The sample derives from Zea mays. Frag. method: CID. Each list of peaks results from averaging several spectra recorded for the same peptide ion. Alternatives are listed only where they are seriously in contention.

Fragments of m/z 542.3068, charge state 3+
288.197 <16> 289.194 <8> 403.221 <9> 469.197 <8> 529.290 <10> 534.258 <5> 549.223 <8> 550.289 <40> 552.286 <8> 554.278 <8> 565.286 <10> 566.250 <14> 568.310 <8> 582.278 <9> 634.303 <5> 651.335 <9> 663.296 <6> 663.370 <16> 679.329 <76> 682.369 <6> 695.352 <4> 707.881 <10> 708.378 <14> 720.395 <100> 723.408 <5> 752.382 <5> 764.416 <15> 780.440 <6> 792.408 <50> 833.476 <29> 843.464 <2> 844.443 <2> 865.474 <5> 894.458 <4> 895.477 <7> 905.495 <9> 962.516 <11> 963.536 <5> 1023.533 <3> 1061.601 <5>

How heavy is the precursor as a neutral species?
It is 1623.899 Da, since (m/z − 1.00728) × 3 gives that value.

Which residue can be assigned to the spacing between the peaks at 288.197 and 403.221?
gap=115.024; residue=aspartate (D); residue mass=115.027

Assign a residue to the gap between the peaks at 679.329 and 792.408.
The gap comes to 113.079. The residue that fits is leucine or isoleucine (L/I), residue mass 113.084.

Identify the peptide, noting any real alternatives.
LPPGAENILGIFDLR (confident)

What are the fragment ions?
288.197 = y2, 403.221 = y3, 550.289 = y4, 663.370 = y5, 720.395 = y6, 833.476 = y7, 707.881 = y13(2+), 565.286 = b6, 679.329 = b7, 792.408 = b8, 905.495 = b9, 962.516 = b10, 651.335 = a7, 764.416 = a8, 469.197 = internal PGAEN, 566.250 = internal PPGAEN, 582.278 = internal PGAENI, 708.378 = y13(2+) iso1